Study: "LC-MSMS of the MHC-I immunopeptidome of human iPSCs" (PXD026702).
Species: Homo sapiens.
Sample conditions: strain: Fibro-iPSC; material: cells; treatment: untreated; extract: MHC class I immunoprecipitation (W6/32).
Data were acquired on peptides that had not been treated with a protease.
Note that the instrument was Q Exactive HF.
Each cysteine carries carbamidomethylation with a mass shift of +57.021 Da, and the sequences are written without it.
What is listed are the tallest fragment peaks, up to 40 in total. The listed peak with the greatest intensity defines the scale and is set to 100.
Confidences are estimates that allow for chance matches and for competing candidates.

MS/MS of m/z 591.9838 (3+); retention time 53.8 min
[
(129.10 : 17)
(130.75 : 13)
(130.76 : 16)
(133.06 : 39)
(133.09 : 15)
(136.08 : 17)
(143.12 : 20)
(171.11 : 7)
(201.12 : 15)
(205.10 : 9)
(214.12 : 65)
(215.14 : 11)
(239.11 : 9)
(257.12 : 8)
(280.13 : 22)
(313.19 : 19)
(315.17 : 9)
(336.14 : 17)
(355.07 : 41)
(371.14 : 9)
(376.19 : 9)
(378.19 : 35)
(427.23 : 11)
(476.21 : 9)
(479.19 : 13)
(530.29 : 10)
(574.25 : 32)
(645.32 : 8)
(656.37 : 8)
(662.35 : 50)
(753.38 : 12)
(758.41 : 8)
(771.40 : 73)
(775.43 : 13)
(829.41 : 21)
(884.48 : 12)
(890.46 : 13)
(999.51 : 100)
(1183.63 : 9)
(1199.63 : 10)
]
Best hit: AVERSLDLDISKTNVN 0.99
Modifications: none
Theoretical neutral mass: 1772.9268 Da
Protein: 3-ketoacyl-CoA thiolase, mitochondrial (ACAA2, P42765)
Organism: Homo sapiens
Fragment matches:
133.06 y1
143.12 a2
171.11 b2
201.12 internal-SL
214.12 y2-H2O
315.17 internal-TNV
645.32 y6-NH3
656.37 b6
662.35 y6
758.41 y7-NH3
771.40 b7
775.43 y7
884.48 b8
890.46 y8
999.51 b9
1199.63 b11